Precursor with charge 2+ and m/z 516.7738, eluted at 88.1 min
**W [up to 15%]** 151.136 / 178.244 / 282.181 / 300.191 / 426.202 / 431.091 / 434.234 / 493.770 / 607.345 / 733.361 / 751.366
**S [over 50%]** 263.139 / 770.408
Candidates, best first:
  APLPDLYPF [0.90]
PTMs: none | Share of listed intensity explained: 92% | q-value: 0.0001 | Source protein: Probable ATP-dependent RNA helicase DDX17 (DDX17, Q92841) | Protein positions: 69-77 | Protein's organism: Homo sapiens | Precursor neutral mass: 1031.533 Da
Interpreted peaks: 263.14 [y2], 426.20 [y3], 751.37 [y6], 282.18 [b3], 607.35 [b6], 770.41 [b7], 733.36 [y6-H2O]

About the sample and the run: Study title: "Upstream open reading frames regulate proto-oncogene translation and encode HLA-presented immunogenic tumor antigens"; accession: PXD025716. Sample source (organism): Homo sapiens. Sample conditions: material: CD34-enriched hematopoietic progenitor cells from mobilized blood; clinical group: benign (no hematological malignancy); extract: HLA class I peptides (W6/32 immunoaffinity); method: nano-LC-MS/MS, Orbitrap Fusion Lumos, CID, positive. No protease was used to prepare these peptides. The method of fragmentation was CID.